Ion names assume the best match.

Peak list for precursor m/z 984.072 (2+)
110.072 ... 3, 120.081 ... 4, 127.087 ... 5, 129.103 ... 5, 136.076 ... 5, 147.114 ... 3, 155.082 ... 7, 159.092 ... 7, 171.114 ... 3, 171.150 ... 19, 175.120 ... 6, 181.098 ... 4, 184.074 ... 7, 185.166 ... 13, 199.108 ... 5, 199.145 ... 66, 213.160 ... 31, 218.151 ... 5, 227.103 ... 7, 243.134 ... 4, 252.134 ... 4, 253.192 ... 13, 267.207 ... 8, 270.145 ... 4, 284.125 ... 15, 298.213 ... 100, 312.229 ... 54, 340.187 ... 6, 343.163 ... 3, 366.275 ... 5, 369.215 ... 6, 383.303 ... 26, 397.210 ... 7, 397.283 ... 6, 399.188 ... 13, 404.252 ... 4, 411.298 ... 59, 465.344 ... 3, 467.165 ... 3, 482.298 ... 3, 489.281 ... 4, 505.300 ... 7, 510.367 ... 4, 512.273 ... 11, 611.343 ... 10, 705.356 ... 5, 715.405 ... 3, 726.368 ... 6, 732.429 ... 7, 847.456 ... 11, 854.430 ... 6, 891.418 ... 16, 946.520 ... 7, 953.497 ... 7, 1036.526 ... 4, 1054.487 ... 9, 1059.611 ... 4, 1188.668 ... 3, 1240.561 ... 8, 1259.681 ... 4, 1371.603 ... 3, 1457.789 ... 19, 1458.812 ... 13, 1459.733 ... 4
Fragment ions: 147.114 [y1 +K], 218.151 [y2 +A], 404.252 [y4 +SV], 505.300 [y5 +T], 732.429 [y7 +QV], 847.456 [y8 +D], 946.520 [y9 +V], 1059.611 [y10 +L], 1259.681 [y12 +AE], 1457.789 [y14 +PT], 199.145 [b2 +VV], 298.213 [b3 +V], 411.298 [b4 +L], 510.367 [b5 +V], 129.103 [y1-18], 715.405 [y7-17], 171.150 [a2], 383.303 [a4], 171.114 [VA internal], 181.098 [PT-18 internal], 185.166 [VL-28 internal], 199.108 [PT internal], 213.160 [VL internal], 243.134 [EL internal], 252.134 [PTA-18 internal], 270.145 [PTA internal], 312.229 [VVL internal], 343.163 [VDQ internal], 369.215 [VPTA internal], 399.188 [PTAE internal], 512.273 [PTAEL internal], 611.343 [PTAELV internal]
Peptide matches:
#1 VVVLVPTAELVDQVTSVAK: 0.99
Mods: none
Theoretical neutral mass: 1966.1350 Da
Matched intensity: 71%
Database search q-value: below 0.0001
Protein match: ATP-dependent RNA helicase mrh4, mitochondrial (drh-15, Q7SBR1)
Species: Neurospora crassa
Observed mass: 1966.129 Da

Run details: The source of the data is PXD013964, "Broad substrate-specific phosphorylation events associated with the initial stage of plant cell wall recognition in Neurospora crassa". Organism(s): Neurospora crassa. Conditions of this sample: strain: FGSC 2489; genotype: wild type; medium: Vogel's salts, pre-grown on 2% sucrose; treatment: D-xylose; dose: 2 mM; time: 2 minute. Proteolysis: trypsin. Spectrometer: Q Exactive.